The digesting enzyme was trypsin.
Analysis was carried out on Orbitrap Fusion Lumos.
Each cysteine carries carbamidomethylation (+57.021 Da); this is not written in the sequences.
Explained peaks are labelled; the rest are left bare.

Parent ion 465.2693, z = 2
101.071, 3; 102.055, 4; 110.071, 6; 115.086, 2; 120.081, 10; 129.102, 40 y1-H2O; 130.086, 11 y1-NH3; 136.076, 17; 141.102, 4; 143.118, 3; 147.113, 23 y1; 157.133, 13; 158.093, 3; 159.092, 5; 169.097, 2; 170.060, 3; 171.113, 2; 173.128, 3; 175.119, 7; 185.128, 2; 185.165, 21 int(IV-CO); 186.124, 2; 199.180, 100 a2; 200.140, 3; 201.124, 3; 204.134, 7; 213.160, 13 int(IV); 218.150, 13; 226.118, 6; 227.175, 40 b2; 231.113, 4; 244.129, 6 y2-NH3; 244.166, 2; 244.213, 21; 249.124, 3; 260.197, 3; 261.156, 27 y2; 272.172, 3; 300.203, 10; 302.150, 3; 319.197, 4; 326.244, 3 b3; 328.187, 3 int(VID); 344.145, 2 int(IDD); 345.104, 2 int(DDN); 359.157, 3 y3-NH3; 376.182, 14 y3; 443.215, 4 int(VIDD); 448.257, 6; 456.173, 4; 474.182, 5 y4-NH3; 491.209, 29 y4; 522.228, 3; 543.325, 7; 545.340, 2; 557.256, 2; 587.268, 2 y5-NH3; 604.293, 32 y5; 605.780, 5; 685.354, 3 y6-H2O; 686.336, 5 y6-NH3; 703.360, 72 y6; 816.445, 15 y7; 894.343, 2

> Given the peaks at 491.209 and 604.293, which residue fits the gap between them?
That is a gap of 113.084, so it matches leucine or isoleucine (L/I) (residue mass 113.084).

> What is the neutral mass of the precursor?
It comes to 928.524 Da, via (m/z − 1.00728) × 2.

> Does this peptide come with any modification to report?
No modifications to list.

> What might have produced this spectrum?
IIVIDDNK
Chance of being right: 0.99

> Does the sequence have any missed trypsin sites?
It has none.

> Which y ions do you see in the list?
y1, y2, y3, y4, y5, y6 and y7.

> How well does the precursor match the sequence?
Theoretical m/z = 465.2687, thus error = +1.2 ppm.